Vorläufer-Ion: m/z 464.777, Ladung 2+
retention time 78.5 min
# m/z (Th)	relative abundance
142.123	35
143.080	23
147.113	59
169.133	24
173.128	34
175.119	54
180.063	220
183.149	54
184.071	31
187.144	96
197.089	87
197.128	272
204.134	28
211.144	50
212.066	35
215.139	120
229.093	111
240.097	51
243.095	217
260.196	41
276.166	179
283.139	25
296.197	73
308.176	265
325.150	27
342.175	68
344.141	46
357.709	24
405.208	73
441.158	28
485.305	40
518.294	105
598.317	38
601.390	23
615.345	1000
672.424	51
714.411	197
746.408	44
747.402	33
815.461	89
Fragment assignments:
y1+	175.119
y2+	276.166
y3+	405.208
y4+	518.294
y5+	615.345
y5++	308.176
y6+	714.411
y6++	357.709
y7+	815.461
b2+	215.139
y5-NH3+	598.317
b2-H2O+	197.128
b3-H2O+	296.197
a2+	187.144
internal PL-CO	183.149
internal PL	211.144
Top candidate: LTVPLETR (confident)
Modified residues: none
Chemical formula: C41H73N11O13
Calculated monoisotopic mass: 927.5389 Da
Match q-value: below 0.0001
Source protein: Exonuclease (B9G79_03680, A0A1Z3ND36)
Protein's organism: Bdellovibrio bacteriovorus
Observed mass: 927.539 Da

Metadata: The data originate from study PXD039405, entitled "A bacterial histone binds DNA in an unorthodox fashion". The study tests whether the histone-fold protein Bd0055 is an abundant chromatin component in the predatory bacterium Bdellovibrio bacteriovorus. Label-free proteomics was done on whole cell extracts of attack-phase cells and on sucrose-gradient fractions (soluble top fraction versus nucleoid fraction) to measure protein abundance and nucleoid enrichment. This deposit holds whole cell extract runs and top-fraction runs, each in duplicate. Conditions of this sample: organism: Bdellovibrio bacteriovorus; material: cells; extract: whole cell extract; method: Q Exactive, HCD, 120 min gradient. Digestion was done with trypsin. Precursors were fragmented using HCD.